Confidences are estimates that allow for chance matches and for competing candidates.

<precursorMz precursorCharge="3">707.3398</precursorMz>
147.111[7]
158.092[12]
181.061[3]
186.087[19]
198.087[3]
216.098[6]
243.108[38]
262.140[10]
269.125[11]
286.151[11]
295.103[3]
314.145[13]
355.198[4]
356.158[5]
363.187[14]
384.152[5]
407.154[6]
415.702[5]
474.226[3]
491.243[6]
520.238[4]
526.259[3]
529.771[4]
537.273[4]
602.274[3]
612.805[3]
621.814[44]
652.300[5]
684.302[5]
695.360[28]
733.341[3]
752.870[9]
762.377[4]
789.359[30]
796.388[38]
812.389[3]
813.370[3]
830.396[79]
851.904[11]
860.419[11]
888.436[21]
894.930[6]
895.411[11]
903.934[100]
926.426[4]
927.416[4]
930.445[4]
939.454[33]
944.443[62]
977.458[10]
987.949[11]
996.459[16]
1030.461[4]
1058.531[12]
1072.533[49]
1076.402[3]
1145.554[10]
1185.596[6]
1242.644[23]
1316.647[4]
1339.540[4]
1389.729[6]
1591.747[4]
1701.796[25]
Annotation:
147.111 → y1
262.140 → y2
363.187 → y3
491.243 → y4
733.341 → y6
830.396 → y7
415.702 → y7(2+)
944.443 → y8
1072.533 → y9
1242.644 → y11
621.814 → y11(2+)
1389.729 → y12
695.360 → y12(2+)
752.870 → y13(2+)
1591.747 → y14
796.388 → y14(2+)
860.419 → y15(2+)
903.934 → y16(2+)
939.454 → y17(2+)
996.459 → y18(2+)
243.108 → b3
314.145 → b4
474.226 → y4-NH3
602.274 → y5-NH3
812.389 → y7-H2O
813.370 → y7-NH3
926.426 → y8-H2O
927.416 → y8-NH3
1701.796 → y15-H2O
851.904 → y15-NH3(2+)
894.930 → y16-H2O(2+)
895.411 → y16-NH3(2+)
930.445 → y17-H2O(2+)
987.949 → y18-NH3(2+)
384.152 → b5-NH3
1030.461 → b11-H2O
286.151 → a4
158.092 → internal AN-CO
186.087 → internal AN
198.087 → internal SQ-H2O
216.098 → internal SQ
407.154 → internal SDFG
Candidate: GANASQSDFGIKNPNQQTDK, 99%
PTMs: none | Molecular formula: C87H138N28O34 | Theoretical neutral mass: 2118.9930 Da | Explained intensity: 83% | Bonds covered: 16 of 19 | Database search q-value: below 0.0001 | Protein's organism: Sordaria macrospora | Stretches of unproven order: G1-A2, G10-I11, N15-Q16
Looks chimeric with: GNPSGLVHDAGYAR [z=2] - b3 269.125, b4 356.158, b6 526.259, y5 537.273, y6 652.300, y7 789.359, y8 888.436, y10 1058.531

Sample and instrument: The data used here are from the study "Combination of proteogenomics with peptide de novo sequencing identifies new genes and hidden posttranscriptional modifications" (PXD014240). Organism of origin: Sordaria macrospora. Experimental condition: strain: R19027 (wild type); genotype: wild type; genome: PRJNA391581; material: mycelium; time: 7 days; medium: BMM liquid medium; method: trypsin digestion, pH 8. Protein cleavage by trypsin.